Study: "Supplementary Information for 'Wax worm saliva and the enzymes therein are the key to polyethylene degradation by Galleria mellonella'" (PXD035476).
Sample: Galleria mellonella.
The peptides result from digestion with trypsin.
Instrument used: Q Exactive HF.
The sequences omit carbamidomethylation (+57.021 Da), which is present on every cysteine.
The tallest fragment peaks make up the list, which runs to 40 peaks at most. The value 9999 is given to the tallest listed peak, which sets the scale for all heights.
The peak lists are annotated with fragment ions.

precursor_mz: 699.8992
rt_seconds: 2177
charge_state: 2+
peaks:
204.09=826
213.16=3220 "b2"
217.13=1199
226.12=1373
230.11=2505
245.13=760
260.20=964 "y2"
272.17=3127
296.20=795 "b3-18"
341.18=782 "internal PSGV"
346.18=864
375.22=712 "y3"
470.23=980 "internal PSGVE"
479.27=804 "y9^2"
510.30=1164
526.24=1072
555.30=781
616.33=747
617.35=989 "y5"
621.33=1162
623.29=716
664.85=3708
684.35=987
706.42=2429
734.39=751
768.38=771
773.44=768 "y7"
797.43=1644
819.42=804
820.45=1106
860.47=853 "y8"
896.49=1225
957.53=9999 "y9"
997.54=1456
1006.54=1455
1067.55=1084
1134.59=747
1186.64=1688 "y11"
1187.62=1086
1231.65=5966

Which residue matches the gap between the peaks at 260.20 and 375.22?
The difference is 115.02, which corresponds to aspartate (D), residue mass 115.03.

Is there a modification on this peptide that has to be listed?
Modifications to report: none.

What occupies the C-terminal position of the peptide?
K, that is, lysine.

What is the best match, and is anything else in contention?
LVTQPSGVELDLK
Confidence: very high, 99%
Other possibilities: none

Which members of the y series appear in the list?
y2, y3, y5, y7, y8, y9 and y11.

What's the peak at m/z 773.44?
For m/z 773.44, the assignment is y7: the last 7 residues (GVELDLK), charge 1+.

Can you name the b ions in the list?
b2.

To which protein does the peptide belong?
Apolipophorin isoform X1 (LOC113521068, A0A6J1X726), residues 1154 to 1166.